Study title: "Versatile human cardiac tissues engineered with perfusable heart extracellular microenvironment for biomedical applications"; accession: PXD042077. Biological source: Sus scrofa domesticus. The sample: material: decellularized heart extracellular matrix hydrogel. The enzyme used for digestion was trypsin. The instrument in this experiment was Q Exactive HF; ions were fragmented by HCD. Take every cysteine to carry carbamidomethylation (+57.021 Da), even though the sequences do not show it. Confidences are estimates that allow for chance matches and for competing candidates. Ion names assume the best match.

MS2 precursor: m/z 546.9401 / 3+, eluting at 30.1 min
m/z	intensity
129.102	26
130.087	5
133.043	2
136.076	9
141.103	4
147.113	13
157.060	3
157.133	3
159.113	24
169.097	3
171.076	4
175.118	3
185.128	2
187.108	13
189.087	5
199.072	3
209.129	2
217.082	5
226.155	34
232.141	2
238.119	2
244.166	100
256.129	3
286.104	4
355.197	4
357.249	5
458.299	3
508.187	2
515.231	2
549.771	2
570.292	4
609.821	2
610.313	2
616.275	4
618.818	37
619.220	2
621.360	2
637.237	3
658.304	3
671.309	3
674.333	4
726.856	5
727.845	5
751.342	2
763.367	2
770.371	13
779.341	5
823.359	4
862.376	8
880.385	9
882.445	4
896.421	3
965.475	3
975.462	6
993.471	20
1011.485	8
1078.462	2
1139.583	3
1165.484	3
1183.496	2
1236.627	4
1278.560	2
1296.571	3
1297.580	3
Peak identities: y1 +K 147.113, y2 +P 244.166, y3 +I 357.249, y4 +T 458.299, y5 +Y 621.360, y7 +CT 882.445, y8 +E 1011.485, y9 +K 1139.583, y9 2+ 570.292, y10 +P 1236.627, y10 2+ 618.818, y12 2+ +SE 726.856, y13 2+ +S 770.371, b2 +VS 187.108, y1-H2O 129.102, y1-NH3 130.087, y2-H2O 226.155, y8-H2O 993.471, y11-H2O 2+ 674.333, b2-H2O 169.097, b3-H2O 256.129, b6-H2O 610.313, a2 159.113, int(SE-CO) 189.087, int(SE-H2O) 199.072, int(SE) 217.082, int(EPK) 355.197, int(PKEC) 515.231, int(PKECT) 616.275, int(PKECTY) 779.341, imm. C(cam) 133.043, imm. Y 136.076
Candidate peptides:
1. VSSEPKECTYTIPK - very strong
Modified residues: only the fixed ones | Molecular formula: C71H115N17O25S | Mass error: +0.9 ppm | Bond coverage: 11 of 13 | Observed mass: 1637.798 Da | Order not fixed by the main ion series: S3-E4, C8-T9